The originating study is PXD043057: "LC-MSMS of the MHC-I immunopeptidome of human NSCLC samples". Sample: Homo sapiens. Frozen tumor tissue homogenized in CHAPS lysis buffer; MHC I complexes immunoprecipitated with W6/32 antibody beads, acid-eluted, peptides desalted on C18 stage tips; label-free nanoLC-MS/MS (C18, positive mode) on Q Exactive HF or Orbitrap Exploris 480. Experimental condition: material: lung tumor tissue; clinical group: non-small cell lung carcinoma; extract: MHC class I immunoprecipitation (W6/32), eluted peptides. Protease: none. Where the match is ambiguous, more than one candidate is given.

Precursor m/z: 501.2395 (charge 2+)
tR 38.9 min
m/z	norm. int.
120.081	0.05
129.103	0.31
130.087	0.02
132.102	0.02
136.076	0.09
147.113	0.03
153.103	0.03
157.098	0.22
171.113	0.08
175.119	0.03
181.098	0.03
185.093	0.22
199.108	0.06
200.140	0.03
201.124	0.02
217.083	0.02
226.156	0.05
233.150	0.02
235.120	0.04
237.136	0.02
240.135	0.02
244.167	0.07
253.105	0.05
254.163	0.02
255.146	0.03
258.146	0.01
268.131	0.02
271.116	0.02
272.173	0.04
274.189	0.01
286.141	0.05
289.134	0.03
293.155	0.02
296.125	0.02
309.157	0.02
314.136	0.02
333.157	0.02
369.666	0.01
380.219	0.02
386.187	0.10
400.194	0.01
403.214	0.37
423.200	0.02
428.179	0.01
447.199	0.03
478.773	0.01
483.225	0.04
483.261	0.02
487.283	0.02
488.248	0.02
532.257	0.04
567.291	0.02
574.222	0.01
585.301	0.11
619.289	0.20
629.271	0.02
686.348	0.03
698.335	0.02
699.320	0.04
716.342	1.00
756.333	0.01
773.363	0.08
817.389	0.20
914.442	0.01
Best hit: SPTPSEPRM
Estimated probability: 99%
Other candidates: none found
PTMs: none
Chemical formula: C41H68N12O15S
Theoretical neutral mass: 1000.4648 Da
Mass error: -0.3 ppm
Bonds covered: 6 of 8
Source protein: E3 ubiquitin-protein ligase PDZRN3 (PDZRN3, Q9UPQ7)
Residues: 911-919
Organism: Homo sapiens
Order taken from the database: P7-M9
Peak annotations:
m/z 157.098: a2+
m/z 171.113: int PT-CO
m/z 181.098: int PT-H2O
m/z 185.093: b2+
m/z 199.108: int PT
m/z 217.083: int SE
m/z 254.163: int PR
m/z 258.146: a3+
m/z 268.131: b3-H2O+
m/z 286.141: b3+
m/z 289.134: y2-NH3+
m/z 296.125: int PSE-H2O
m/z 314.136: int PSE
m/z 386.187: y3-NH3+
m/z 400.194: y7-H2O++
m/z 403.214: y3+
m/z 532.257: y4+
m/z 567.291: int PSEPR
m/z 619.289: y5+
m/z 698.335: y6-H2O+
m/z 699.320: y6-NH3+
m/z 716.342: y6+
m/z 817.389: y7+
m/z 914.442: y8+